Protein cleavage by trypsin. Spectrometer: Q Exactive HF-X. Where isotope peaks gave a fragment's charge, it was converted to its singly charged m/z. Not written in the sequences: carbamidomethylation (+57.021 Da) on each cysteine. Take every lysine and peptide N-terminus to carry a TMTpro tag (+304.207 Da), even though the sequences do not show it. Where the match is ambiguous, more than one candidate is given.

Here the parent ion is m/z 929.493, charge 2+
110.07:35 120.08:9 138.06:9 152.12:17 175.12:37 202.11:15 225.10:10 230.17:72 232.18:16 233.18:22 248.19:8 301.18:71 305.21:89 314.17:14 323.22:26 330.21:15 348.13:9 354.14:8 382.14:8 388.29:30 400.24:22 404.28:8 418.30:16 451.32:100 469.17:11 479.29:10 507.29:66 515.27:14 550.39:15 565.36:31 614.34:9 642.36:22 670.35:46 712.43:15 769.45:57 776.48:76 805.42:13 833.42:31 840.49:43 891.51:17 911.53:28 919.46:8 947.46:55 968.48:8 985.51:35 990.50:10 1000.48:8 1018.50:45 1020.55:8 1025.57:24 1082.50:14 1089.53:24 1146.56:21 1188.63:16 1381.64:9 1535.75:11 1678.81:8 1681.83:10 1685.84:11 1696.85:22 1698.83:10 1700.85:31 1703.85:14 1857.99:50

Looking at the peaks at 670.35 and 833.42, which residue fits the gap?
The step is 163.07; tyrosine (Y) has residue mass 163.06 and matches it.

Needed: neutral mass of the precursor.
In daltons, 1856.971, from (m/z − 1.00728) × 2.

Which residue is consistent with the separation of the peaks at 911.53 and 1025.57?
The gap comes to 114.04. The residue that fits is asparagine (N), residue mass 114.04.

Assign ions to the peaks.
451.32: y1 +K; 565.36: y2 +N; 712.43: y3 +F; 769.45: y4 +G; 840.49: y5 +A; 911.53: y6 +A; 1025.57: y7 +N; 1188.63: y8 +Y; 507.29: b1 +W[Oxidation]; 670.35: b2 +Y; 833.42: b3 +Y; 947.46: b4 +N; 1018.50: b5 +A; 1089.53: b6 +A; 1146.56: b7 +G; 1000.48: b5-H2O; 479.29: a1; 642.36: a2; 805.42: a3; 919.46: a4; 990.50: a5; 1857.99: prec; 120.08: Imm-F; 305.21: whole tag

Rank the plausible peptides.
W[Oxidation]YYNAAGFNK - very likely

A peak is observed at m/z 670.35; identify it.
m/z 670.35 is due to b2, that is, the first 2 residues (WY), charge 1+.

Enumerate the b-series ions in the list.
b1, b2, b3, b4, b5, b6 and b7.